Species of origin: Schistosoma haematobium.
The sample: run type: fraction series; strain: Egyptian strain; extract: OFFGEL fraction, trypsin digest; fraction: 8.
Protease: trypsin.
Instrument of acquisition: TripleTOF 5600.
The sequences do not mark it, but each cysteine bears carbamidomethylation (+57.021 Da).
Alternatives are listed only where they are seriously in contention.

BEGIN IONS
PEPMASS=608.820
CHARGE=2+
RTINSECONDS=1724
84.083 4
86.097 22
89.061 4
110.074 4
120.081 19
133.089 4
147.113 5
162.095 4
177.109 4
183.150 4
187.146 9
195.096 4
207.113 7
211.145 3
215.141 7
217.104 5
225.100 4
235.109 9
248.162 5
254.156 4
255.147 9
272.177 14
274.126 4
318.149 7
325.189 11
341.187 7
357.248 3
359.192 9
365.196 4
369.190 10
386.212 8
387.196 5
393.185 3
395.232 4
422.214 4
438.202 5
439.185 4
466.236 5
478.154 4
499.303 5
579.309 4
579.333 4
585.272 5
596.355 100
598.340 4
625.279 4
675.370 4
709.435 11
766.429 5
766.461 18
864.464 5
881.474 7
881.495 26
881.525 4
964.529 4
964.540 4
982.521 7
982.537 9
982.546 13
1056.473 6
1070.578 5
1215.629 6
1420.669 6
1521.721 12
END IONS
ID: FSTDGLPLNPR (99%)
PTMs: none
Theoretical neutral mass: 1215.6248 Da
Intensity explained: 54%
Backbone bonds with an ion: 8 of 10
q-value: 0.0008
Measured neutral mass: 1215.625 Da
Order not fixed by the main ion series: F1-S2, P10-R11
Fragment assignments:
ion	m/z
imm(L/I)	86.097
imm(F)	120.081
int(LP-CO)	183.150
a2	207.113
int(LP)	211.145
b2	235.109
y2-NH3	255.147
y2	272.177
b3-H2O	318.149
int(PLN)	325.189
y3-NH3	369.190
y3	386.212
y4	499.303
y5-NH3	579.333
y5	596.355
y6	709.435
y7	766.461
y8-NH3	864.464
y8	881.474
y9-H2O	964.529
y9	982.537